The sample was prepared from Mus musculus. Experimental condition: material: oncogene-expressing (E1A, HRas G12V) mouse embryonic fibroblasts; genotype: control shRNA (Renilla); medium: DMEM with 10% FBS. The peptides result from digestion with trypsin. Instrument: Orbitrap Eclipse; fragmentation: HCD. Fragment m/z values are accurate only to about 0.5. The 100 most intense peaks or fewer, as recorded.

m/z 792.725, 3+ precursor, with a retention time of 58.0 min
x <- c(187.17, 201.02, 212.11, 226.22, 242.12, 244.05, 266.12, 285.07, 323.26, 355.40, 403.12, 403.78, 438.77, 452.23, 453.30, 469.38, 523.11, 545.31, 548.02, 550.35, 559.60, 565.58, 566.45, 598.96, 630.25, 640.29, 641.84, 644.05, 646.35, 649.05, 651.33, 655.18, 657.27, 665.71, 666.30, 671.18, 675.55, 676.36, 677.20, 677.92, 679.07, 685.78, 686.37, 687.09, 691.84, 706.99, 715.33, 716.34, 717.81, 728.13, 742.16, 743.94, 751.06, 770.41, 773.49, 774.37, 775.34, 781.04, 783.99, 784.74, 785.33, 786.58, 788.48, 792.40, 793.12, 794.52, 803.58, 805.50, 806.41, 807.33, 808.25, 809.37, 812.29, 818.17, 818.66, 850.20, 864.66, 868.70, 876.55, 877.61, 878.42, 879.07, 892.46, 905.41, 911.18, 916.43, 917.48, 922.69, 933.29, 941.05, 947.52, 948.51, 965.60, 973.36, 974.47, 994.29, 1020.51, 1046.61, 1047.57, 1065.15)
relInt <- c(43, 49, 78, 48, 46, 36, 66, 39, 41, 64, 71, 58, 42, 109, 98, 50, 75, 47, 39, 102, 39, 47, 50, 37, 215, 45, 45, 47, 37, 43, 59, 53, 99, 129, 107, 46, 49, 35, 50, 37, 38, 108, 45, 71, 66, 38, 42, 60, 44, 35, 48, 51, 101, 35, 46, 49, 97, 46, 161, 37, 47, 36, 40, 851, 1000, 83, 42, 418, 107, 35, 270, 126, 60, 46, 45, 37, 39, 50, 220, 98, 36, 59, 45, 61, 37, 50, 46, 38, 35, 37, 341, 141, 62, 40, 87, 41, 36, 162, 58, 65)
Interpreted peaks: {"545.31": "y5", "805.50": "y7 +PY", "876.55": "y8 +A", "947.52": "y9 +A", "1046.61": "y10 +V", "559.60": "y11++ +A", "266.12": "b2 +HQ", "808.25": "b7", "905.41": "b8 +P", "630.25": "b11++ +PQE", "665.71": "b12++ +A", "715.33": "b13++ +V", "751.06": "b14++ +A", "916.43": "b17++ +APY", "788.48": "y7-NH3", "657.27": "b12-NH3++ or b12-H2O++", "806.41": "y7 isotope", "809.37": "b7 isotope", "877.61": "y8 isotope", "948.51": "y9 isotope", "1047.57": "y10 isotope"}
Leading candidate: HQPNSDEPPQEAVAAPYSVLAR
Chance of being right: 0.99
Modifications: none | Molecular formula: C103H158N30O35 | Bond coverage: 9 of 21 | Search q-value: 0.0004 | Precursor neutral mass: 2375.153 Da